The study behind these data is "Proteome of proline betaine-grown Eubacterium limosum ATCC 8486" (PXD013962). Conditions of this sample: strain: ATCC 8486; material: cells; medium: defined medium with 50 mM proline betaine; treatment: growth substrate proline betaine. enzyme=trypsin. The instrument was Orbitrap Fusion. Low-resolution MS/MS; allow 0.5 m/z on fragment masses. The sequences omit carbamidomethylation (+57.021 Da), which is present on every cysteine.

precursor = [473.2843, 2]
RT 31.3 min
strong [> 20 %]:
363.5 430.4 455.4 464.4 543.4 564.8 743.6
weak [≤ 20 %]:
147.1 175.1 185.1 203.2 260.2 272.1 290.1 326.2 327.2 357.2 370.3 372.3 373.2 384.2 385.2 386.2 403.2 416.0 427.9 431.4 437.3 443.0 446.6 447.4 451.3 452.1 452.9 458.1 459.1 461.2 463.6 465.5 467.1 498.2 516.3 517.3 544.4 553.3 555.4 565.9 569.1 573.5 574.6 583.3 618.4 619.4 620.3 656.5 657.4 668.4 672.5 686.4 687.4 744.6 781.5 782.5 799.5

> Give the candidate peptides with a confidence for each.
DSSILGIIK, very high

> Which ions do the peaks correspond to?
147.1: y1, 260.2: y2, 430.4: y4, 543.4: y5, 656.5: y6, 743.6: y7, 203.2: b2, 290.1: b3, 403.2: b4, 516.3: b5, 686.4: b7, 799.5: b8, 363.5: y7-H2O²⁺, 185.1: b2-H2O, 272.1: b3-H2O, 385.2: b4-H2O, 498.2: b5-H2O, 555.4: b6-H2O, 668.4: b7-H2O, 781.5: b8-H2O, 175.1: a2, 464.4: prec-H2O²⁺, 386.2: b4-H2O+i, 431.4: y4+i, 517.3: b5+i, 544.4: y5+i, 657.4: y6+i, 687.4: b7+i, 744.6: y7+i, 782.5: b8-H2O+i

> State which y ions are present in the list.
y1, y2, y4, y5, y6 and y7.

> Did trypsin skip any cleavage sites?
It has none.

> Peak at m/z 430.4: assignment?
The peak at m/z 430.4 belongs to y4, i.e. the last 4 residues (GIIK), charge 1+.

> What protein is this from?
UDP-glucose 6-dehydrogenase (B2M23_07255, A0AAC9QTH5), residues 315 to 323.